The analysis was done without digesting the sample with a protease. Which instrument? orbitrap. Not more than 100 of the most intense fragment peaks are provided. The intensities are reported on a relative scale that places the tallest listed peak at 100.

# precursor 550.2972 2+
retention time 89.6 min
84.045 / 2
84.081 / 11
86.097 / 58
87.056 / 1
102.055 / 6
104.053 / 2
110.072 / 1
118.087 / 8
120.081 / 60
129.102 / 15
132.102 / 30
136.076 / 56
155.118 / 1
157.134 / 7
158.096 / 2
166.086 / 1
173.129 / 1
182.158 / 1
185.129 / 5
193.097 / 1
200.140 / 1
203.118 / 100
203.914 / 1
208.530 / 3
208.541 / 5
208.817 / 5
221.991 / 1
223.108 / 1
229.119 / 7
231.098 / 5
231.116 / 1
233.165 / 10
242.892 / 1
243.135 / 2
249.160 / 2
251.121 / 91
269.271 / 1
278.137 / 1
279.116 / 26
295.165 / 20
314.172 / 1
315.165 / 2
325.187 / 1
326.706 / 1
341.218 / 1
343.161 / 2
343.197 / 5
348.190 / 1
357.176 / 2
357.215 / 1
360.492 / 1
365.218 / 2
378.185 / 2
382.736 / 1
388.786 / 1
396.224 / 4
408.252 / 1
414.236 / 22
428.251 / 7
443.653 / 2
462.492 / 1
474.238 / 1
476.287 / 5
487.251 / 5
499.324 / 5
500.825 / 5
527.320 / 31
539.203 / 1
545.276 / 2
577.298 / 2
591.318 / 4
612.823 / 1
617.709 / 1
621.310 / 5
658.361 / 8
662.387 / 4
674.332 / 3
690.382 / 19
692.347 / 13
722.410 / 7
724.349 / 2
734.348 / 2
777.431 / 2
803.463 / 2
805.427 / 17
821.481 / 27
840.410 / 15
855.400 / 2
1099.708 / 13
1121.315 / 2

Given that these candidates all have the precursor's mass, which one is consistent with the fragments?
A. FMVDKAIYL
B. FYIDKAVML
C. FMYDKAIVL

(A)
b and y ions matched to peaks: 10 for A, 1 for B and 4 for C.

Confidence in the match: near certain, 99%
What each peak is: {"84.081": "immonium K-NH3", "86.097": "immonium L/I", "104.053": "immonium M", "120.081": "immonium F", "132.102": "y1", "136.076": "immonium Y", "157.134": "internal-AI-CO", "185.129": "internal-AI", "200.140": "internal-KA", "231.116": "internal-MV", "251.121": "a2", "279.116": "b2", "295.165": "y2", "315.165": "internal-DKA", "343.197": "internal-VDK", "348.190": "internal-AIY", "378.185": "b3", "408.252": "y3", "414.236": "internal-VDKA", "428.251": "internal-DKAI", "474.238": "internal-MVDK", "476.287": "internal-KAIY", "621.310": "b5", "674.332": "b6-H2O", "692.347": "b6", "722.410": "y6", "777.431": "a7", "803.463": "y7-H2O", "805.427": "b7", "821.481": "y7"}